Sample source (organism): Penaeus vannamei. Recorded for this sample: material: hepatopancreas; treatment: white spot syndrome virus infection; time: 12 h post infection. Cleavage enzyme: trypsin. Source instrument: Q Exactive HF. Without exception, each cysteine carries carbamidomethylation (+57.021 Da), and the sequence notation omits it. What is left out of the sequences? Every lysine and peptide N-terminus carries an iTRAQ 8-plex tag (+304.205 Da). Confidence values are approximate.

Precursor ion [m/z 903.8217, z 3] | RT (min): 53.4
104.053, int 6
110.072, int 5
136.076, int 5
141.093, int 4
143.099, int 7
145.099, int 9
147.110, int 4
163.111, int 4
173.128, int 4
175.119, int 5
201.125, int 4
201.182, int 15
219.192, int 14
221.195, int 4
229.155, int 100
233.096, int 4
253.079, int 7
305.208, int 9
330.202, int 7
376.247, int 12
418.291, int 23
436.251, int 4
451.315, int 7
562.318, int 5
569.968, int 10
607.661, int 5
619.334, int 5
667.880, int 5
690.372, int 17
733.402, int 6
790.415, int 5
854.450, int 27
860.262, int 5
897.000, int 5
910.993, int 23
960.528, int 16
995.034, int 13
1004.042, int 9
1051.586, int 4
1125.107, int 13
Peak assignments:
y2 +PL	229.155
y3 +T	330.202
b1 +A	376.247
b3 +GE	562.318
b4 +G	619.334
b5 +A	690.372
b8^2+ +PDK	667.880
b9^2+ +M	733.402
b11^2+ +NQ	854.450
b12^2+ +I	910.993
b13^2+ +V	960.528
b14^2+ +S	1004.042
b16^2+ +LE	1125.107
b14-H2O^2+	995.034
b15-H2O^2+	1051.586
int. SL-CO	173.128
int. SL	201.125
int. MT	233.096
immonium M	104.053
Hits:
1) AGEGAPDKMNQIVSLEMTPL [very high, 99%]
Mods: only the fixed ones; Chemical formula: C103[13C]14H197N29[15N]2O37S2; Theoretical neutral mass: 2708.4338 Da; Precursor mass error: +3.5 ppm; Intensity explained: 65%; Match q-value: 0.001; Protein match: Fibronectin type-III domain-containing protein (C7M84_009145, A0A3R7PHX2); Location: 866-885; Termini: one end was not made by the enzyme